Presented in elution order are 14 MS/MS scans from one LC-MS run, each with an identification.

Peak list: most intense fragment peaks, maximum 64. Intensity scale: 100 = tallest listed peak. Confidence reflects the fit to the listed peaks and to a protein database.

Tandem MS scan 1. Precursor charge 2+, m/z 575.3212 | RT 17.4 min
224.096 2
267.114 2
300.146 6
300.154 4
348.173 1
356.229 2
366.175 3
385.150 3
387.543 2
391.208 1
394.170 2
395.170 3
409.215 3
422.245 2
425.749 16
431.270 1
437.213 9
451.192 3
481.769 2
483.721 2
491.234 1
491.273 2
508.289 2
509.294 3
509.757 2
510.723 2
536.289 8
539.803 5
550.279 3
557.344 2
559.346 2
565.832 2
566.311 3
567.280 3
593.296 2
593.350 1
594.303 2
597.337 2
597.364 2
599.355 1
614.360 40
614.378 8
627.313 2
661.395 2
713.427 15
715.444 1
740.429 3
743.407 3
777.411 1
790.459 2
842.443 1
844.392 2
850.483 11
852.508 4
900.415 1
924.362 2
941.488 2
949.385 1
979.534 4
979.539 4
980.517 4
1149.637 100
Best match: AVEHVGPSVVR (secure)
Annotated peaks: [(300.154, "b(3)"), (356.229, "y(3)-17"), (366.175, "int VEH"), (391.208, "int HVGP"), (409.215, "a(4)"), (425.749, "y(8)^2"), (437.213, "b(4)"), (508.289, "a(5)"), (536.289, "b(5)"), (539.803, "y(10)^2"), (557.344, "y(5)"), (566.311, "precursor-18^2"), (593.296, "b(6)"), (597.337, "y(6)-17"), (614.360, "y(6)"), (713.427, "y(7)"), (850.483, "y(8)"), (979.534, "y(9)"), (1149.637, "precursor")]

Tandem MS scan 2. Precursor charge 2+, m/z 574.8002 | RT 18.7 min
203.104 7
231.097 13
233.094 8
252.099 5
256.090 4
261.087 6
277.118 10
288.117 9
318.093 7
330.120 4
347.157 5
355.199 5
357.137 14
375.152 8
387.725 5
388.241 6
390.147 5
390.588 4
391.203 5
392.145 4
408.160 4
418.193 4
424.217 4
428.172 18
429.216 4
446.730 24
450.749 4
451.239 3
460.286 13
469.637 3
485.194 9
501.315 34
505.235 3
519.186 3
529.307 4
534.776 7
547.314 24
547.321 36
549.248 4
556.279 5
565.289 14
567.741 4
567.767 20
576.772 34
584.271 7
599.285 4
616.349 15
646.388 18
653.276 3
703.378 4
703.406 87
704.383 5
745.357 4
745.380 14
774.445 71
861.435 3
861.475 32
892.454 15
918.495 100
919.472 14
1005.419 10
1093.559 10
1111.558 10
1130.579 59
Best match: TEGSAGVSATLR (secure)
Annotated peaks: [(203.104, "a(2)"), (231.097, "b(2)"), (288.117, "b(3)"), (347.157, "a(4)"), (357.137, "b(4)-18"), (375.152, "b(4)"), (387.725, "y(8)^2"), (428.172, "b(5)-18"), (450.749, "y(10)-18^2"), (451.239, "y(10)-17^2"), (460.286, "y(4)"), (485.194, "b(6)-18"), (529.307, "y(5)-18"), (547.321, "y(5)"), (584.271, "b(7)-18"), (646.388, "y(6)"), (703.406, "y(7)"), (774.445, "y(8)"), (861.475, "y(9)"), (918.495, "y(10)")]

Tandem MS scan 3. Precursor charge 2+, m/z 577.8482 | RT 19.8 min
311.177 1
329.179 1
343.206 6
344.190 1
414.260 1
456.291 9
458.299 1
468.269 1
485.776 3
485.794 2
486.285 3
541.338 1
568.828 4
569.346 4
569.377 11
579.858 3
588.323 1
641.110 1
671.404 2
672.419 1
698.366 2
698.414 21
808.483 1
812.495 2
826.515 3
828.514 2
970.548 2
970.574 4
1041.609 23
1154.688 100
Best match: IAGSKEIIPAR (secure)
Annotated peaks: [(311.177, "b(4)-18"), (329.179, "b(4)"), (343.206, "y(3)"), (456.291, "y(4)"), (485.794, "y(9)^2"), (569.377, "y(5)"), (698.414, "y(6)"), (812.495, "b(8)"), (826.515, "y(7)"), (970.574, "y(9)"), (1041.609, "y(10)"), (1154.688, "precursor")]

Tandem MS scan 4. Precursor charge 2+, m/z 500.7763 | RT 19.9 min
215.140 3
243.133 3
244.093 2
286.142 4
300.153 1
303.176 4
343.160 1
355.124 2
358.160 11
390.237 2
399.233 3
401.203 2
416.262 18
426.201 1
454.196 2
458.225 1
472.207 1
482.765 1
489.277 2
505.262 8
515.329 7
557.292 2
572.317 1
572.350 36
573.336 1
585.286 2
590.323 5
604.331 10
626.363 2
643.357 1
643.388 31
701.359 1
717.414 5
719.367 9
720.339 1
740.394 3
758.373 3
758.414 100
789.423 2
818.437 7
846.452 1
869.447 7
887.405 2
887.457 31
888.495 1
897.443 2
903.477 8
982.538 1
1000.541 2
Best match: LEDAGVIQR (secure)
Annotated peaks: [(215.140, "a(2)"), (243.133, "b(2)"), (244.093, "int DAG"), (303.176, "y(2)"), (343.160, "int DAGV"), (358.160, "b(3)"), (399.233, "y(3)-17"), (416.262, "y(3)"), (515.329, "y(4)"), (557.292, "a(6)"), (572.350, "y(5)"), (585.286, "b(6)"), (626.363, "y(6)-17"), (643.388, "y(6)"), (758.414, "y(7)"), (869.447, "y(8)-18"), (887.457, "y(8)"), (1000.541, "precursor")]

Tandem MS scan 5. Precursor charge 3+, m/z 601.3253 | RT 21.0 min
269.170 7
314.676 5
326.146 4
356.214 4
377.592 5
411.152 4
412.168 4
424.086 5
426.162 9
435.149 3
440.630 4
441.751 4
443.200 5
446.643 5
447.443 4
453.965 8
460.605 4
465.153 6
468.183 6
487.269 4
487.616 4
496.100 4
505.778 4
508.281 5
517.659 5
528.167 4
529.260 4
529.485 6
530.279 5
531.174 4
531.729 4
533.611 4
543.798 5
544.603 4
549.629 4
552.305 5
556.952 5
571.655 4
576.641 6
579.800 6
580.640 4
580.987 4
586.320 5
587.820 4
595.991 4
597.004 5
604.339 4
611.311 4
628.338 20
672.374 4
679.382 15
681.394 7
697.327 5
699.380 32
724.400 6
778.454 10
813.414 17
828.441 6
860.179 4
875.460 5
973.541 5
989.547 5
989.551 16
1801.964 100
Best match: TRSPSVANPNVAFRTGK (probable)
Annotated peaks: [(314.676, "b(6)^2"), (326.146, "int NPN"), (543.798, "y(10)-17^2"), (552.305, "y(10)^2"), (587.820, "y(11)^2"), (611.311, "b(6)-17"), (628.338, "b(6)"), (679.382, "y(6)"), (699.380, "b(7)"), (778.454, "y(7)"), (813.414, "b(8)"), (828.441, "b(16)^2"), (875.460, "y(8)-17"), (989.551, "y(9)"), (1801.964, "precursor")]

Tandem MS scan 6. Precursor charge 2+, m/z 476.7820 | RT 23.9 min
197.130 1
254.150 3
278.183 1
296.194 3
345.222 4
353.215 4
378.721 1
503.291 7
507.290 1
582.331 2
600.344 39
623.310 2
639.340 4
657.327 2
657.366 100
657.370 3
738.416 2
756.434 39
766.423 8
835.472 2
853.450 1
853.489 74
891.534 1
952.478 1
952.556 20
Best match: VPVGPGTLGR (secure)
Annotated peaks: [(197.130, "b(2)"), (254.150, "int PVG"), (278.183, "b(3)-18"), (296.194, "b(3)"), (345.222, "y(3)"), (353.215, "b(4)"), (378.721, "y(8)^2"), (503.291, "y(5)"), (507.290, "b(6)"), (582.331, "y(6)-18"), (600.344, "y(6)"), (657.366, "y(7)"), (738.416, "y(8)-18"), (756.434, "y(8)"), (835.472, "y(9)-18"), (853.489, "y(9)"), (952.556, "precursor")]

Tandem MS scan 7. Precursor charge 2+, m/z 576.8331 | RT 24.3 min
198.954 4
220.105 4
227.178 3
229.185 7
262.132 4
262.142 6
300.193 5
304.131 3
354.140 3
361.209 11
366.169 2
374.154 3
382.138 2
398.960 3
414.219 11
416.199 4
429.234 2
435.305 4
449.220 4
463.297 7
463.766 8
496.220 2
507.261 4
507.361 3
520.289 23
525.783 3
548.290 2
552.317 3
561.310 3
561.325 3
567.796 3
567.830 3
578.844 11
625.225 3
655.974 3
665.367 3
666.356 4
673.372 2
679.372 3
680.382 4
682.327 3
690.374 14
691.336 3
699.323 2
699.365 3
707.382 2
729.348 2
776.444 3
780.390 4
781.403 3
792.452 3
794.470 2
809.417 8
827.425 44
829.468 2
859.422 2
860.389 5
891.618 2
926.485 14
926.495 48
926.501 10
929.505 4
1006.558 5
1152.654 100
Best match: LIVHESLVDK (secure)
Annotated peaks: [(227.178, "b(2)"), (262.142, "y(2)"), (300.193, "int SLV"), (354.140, "int HES"), (361.209, "y(3)"), (414.219, "y(7)^2"), (429.234, "int ESLV"), (463.297, "b(4)"), (520.289, "y(9)^2"), (561.325, "y(5)"), (567.830, "precursor-18^2"), (679.372, "b(6)"), (690.374, "y(6)"), (792.452, "b(7)"), (809.417, "y(7)-18"), (827.425, "y(7)"), (926.495, "y(8)"), (1006.558, "b(9)")]

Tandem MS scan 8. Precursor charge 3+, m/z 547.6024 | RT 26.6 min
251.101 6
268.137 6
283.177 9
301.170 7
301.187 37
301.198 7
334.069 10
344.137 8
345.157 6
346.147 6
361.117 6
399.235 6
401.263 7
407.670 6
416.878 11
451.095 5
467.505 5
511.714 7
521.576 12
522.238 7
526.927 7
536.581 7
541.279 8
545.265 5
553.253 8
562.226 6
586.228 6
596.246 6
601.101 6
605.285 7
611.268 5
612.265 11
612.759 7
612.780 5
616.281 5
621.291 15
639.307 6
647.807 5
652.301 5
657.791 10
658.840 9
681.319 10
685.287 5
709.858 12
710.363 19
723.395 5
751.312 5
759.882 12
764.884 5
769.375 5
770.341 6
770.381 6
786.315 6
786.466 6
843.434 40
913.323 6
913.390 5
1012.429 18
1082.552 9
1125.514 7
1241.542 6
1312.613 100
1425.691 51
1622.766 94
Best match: NTLAC[Carbamidomethyl]THGWAEVPGK (secure)
Annotated peaks: [(283.177, "y(3)-18"), (301.187, "y(3)"), (345.157, "int LAC[Carbamidomethyl]"), (541.279, "y(10)^2"), (612.265, "b(11)-18^2"), (612.759, "b(11)-17^2"), (612.780, "y(11)-17^2"), (621.291, "y(11)^2"), (647.807, "y(12)-18^2"), (769.375, "y(7)-17"), (843.434, "y(8)"), (1241.542, "b(11)"), (1312.613, "y(12)"), (1425.691, "y(13)")]

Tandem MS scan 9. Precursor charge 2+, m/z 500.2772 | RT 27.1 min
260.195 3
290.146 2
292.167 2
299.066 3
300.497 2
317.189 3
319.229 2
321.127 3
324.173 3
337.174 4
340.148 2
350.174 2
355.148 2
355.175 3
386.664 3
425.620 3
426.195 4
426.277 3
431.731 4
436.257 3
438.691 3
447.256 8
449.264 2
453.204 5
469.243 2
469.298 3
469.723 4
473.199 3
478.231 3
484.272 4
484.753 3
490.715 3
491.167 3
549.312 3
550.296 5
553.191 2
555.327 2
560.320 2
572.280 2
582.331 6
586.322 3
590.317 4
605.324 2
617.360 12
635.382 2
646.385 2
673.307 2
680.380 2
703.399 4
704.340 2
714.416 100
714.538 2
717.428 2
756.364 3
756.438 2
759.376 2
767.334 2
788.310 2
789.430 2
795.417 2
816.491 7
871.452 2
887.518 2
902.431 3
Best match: ADVPGLSVGGK (probable)
Annotated peaks: [(447.256, "y(5)"), (617.360, "y(7)"), (714.416, "y(8)")]

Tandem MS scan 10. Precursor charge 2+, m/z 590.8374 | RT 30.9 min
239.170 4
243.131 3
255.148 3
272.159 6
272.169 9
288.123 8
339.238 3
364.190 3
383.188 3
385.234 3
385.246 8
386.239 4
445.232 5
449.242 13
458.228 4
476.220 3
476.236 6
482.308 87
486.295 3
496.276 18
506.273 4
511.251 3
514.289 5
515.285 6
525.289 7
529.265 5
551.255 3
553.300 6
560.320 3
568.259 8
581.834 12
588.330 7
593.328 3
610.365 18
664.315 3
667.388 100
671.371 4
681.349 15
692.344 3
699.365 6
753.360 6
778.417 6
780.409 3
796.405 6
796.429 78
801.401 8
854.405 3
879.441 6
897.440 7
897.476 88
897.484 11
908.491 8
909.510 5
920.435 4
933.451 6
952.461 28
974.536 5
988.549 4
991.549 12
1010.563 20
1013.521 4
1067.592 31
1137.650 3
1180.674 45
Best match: LGLTEGQPLPR (secure)
Annotated peaks: [(255.148, "y(2)-17"), (272.159, "int GLT"), (272.169, "y(2)"), (385.246, "b(4)"), (449.242, "y(8)^2"), (482.308, "y(4)"), (486.295, "a(5)"), (496.276, "b(5)-18"), (514.289, "b(5)"), (525.289, "y(10)-18^2"), (553.300, "b(6)-18"), (581.834, "precursor-18^2"), (610.365, "y(5)"), (667.388, "y(6)"), (671.371, "a(7)"), (681.349, "b(7)-18"), (699.365, "b(7)"), (778.417, "b(8)-18"), (796.429, "b(8)"), (897.476, "y(8)"), (909.510, "b(9)"), (988.549, "b(10)-18"), (1010.563, "y(9)"), (1067.592, "y(10)"), (1180.674, "precursor")]

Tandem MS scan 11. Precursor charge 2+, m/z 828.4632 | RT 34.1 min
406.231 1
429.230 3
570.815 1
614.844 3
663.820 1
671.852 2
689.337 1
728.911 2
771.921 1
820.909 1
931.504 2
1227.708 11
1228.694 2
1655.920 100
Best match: LSIDPTVKLPADSTAK (probable)
Annotated peaks: [(406.231, "y(4)"), (429.230, "b(4)"), (671.852, "y(13)^2"), (689.337, "y(7)"), (771.921, "y(15)^2"), (1227.708, "y(12)"), (1655.920, "precursor")]

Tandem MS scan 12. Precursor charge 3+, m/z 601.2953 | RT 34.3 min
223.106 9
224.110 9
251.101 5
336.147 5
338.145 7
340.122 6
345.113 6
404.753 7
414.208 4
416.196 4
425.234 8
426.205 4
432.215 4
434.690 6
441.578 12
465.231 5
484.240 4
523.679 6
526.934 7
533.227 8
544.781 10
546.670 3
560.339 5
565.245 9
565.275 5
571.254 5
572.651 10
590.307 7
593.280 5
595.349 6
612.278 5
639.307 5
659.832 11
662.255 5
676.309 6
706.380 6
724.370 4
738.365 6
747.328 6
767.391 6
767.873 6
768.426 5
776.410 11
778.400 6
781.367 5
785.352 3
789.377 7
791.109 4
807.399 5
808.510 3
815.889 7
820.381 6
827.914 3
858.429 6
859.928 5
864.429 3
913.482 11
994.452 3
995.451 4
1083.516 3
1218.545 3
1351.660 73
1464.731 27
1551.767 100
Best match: SYSLGDGVVSYDDLRR (probable)
Annotated peaks: [(223.106, "a(2)"), (251.101, "b(2)"), (590.307, "y(10)^2"), (639.307, "y(11)-17^2"), (767.873, "y(14)-17^2"), (1351.660, "y(12)"), (1464.731, "y(13)"), (1551.767, "y(14)")]

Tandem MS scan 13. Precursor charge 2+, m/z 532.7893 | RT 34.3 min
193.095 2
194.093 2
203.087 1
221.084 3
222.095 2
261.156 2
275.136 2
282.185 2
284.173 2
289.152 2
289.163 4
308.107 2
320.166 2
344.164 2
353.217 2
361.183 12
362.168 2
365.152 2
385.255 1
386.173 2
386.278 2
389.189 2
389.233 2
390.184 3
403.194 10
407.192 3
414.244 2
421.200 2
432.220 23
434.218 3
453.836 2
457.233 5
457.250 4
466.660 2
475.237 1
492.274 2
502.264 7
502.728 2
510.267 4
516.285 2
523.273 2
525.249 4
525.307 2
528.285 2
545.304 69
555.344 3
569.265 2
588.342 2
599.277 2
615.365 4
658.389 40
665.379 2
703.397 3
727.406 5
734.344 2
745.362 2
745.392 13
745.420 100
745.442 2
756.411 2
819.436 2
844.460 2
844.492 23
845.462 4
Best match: GYVSLLAADR (secure)
Annotated peaks: [(193.095, "a(2)"), (361.183, "y(3)"), (407.192, "b(4)"), (432.220, "y(4)"), (502.264, "b(5)-18"), (545.304, "y(5)"), (658.389, "y(6)"), (727.406, "y(7)-18"), (745.420, "y(7)"), (844.492, "y(8)")]

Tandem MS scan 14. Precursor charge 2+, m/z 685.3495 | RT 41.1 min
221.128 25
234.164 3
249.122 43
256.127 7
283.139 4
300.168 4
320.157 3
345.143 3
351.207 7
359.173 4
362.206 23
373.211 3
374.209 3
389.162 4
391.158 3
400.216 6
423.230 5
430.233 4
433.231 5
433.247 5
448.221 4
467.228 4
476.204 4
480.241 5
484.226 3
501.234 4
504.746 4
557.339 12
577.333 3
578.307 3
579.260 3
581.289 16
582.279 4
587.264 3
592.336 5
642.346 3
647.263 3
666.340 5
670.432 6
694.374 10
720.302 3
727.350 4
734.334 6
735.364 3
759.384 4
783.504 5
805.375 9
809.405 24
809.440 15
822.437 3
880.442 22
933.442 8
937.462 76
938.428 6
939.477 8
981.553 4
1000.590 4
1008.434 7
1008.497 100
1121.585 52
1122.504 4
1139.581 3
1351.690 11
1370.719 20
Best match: TFIAGADITEFGK (secure)
Annotated peaks: [(221.128, "a(2)"), (249.122, "b(2)"), (351.207, "y(3)"), (362.206, "b(3)"), (433.247, "b(4)"), (480.241, "y(4)"), (504.746, "y(10)^2"), (581.289, "y(5)"), (694.374, "y(6)"), (809.405, "y(7)"), (880.442, "y(8)"), (937.462, "y(9)"), (1008.497, "y(10)"), (1121.585, "y(11)")]

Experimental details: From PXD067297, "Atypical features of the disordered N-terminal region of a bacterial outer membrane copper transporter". The biological material was derived from Caulobacter vibrioides NA1000. Recorded for this sample: strain: NA1000; medium: PYE. The protease used was trypsin. Which instrument? timsTOF Pro.